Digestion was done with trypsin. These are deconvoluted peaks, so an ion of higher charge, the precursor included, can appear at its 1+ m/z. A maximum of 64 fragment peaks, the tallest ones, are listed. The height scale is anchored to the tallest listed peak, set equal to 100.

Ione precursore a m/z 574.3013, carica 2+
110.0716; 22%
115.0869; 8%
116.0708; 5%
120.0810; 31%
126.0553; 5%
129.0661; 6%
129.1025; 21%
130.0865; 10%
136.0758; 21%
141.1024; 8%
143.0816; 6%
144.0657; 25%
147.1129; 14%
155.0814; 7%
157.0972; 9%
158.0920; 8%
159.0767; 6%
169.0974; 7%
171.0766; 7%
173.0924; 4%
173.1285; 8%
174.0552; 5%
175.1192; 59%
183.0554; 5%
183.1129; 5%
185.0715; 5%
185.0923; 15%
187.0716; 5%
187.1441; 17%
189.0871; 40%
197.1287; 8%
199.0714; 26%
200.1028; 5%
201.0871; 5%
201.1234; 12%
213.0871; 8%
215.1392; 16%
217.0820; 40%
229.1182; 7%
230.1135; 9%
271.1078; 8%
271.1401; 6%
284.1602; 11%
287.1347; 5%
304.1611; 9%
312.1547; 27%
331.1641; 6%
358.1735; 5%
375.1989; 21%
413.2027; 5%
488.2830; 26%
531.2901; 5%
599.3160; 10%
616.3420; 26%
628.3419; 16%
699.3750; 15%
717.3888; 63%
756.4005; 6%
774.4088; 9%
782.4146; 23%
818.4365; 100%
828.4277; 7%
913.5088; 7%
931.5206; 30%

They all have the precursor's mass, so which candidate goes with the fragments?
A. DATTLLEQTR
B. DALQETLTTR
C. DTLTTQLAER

Option C, DTLTTQLAER. Matches among the b and y ions: 2 for A, 2 for B and 9 for C.

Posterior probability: 0.99
Ion assignments: 158.0920: y1-17, 173.0924: int AE-28, 175.1192: y1, 187.1441: int TL-28, 189.0871: a2, 197.1287: int TL-18, 199.0714: b2-18, 201.0871: int AE, 215.1392: int TL, 217.0820: b2, 230.1135: int TQ, 287.1347: y2-17, 304.1611: y2, 312.1547: b3-18, 331.1641: int TTQ, 358.1735: y3-17, 375.1989: y3, 413.2027: b4-18, 488.2830: y4, 599.3160: y5-17, 616.3420: y5, 699.3750: y6-18, 717.3888: y6, 818.4365: y7, 913.5088: y8-18, 931.5206: y8